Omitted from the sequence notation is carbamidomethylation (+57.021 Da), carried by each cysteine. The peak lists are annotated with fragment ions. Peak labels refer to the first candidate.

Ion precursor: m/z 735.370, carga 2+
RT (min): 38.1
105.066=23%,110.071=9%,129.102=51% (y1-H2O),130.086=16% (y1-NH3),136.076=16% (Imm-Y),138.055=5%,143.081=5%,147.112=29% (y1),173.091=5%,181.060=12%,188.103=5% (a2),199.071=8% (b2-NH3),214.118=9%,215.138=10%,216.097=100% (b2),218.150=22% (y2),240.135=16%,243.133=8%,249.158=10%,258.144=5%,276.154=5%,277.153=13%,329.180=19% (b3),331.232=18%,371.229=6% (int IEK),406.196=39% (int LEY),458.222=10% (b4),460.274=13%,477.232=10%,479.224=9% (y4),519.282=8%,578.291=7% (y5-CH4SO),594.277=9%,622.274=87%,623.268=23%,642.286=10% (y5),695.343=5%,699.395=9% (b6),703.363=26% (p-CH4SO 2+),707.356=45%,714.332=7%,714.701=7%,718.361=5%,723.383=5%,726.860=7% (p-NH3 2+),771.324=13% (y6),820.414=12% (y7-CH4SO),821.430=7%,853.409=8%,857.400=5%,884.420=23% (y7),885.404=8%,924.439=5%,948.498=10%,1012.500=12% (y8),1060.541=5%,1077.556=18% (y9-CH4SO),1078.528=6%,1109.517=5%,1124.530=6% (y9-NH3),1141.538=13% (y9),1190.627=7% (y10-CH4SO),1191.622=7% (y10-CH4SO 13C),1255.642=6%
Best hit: SQIEKLEYNM(+15.99)AK
P(correct): 0.99
Other candidates: n/a
Modifications: oxidation on M10 | Share of listed intensity explained: 53% | Bonds covered: 9 of 11 | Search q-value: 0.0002 | Order taken from the database: S1-Q2, N9-M10

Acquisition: The digestion used trypsin. Instrument: Q Exactive Plus; fragmentation: HCD.